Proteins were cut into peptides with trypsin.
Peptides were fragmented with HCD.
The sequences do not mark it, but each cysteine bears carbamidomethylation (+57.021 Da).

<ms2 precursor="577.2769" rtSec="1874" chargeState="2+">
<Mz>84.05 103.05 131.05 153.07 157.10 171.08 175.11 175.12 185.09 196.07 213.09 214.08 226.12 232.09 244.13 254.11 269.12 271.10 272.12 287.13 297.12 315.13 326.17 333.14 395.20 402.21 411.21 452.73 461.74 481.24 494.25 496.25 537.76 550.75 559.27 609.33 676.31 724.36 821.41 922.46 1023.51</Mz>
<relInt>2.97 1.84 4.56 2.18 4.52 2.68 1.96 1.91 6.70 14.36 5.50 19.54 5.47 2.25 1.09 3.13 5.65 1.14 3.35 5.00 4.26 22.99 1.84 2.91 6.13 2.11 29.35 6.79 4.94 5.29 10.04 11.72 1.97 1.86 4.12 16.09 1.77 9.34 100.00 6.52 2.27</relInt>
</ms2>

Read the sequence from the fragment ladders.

Taking the precursor at m/z 577.2769 with its charge of 2+, we get a neutral mass of 1152.539 Da.

y ions, from the C-terminus, starting at water plus a proton (19.018):
y1 175.12: +156.10 = R
y3 395.20: +220.08 = a gap (could be G + Y, in either order)
y4 496.25: +101.05 = T
y5 609.33: +113.08 = L/I
y6 724.36: +115.03 = D
y7 821.41: +97.05 = P
y8 922.46: +101.05 = T
y9 1023.51: +101.05 = T
Subtracting the last y ion from MH+: 130.04 = S with the terminal +43.01

Beginning at a proton (1.007), read the b ions from the N-terminus:
b1 131.05: +130.04 = S with the terminal +43.01
b2 232.09: +101.04 = T
b3 333.14: +101.05 = T

From these steps alone: (carb)-STTPDLT[gap 220.08]R. Mass does not tell L from I, so L stands for either.

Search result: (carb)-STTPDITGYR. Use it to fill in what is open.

GY accounts for the 220.08 gap (calc. 220.085).
Calculated mass 1152.541 Da; observed 1152.539 Da.

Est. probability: 90%
What each peak is: a1 103.05, b1 131.05, y1 175.12, int PD-CO 185.09, int PD 213.09, b2-H2O 214.08, b2 232.09, b3-H2O 315.13, int PDI 326.17, b3 333.14, y3 395.20, y7-H2O++ 402.21, y7++ 411.21, y8-H2O++ 452.73, y8++ 461.74, y4 496.25, y5 609.33, y6 724.36, y7 821.41, y8 922.46, y9 1023.51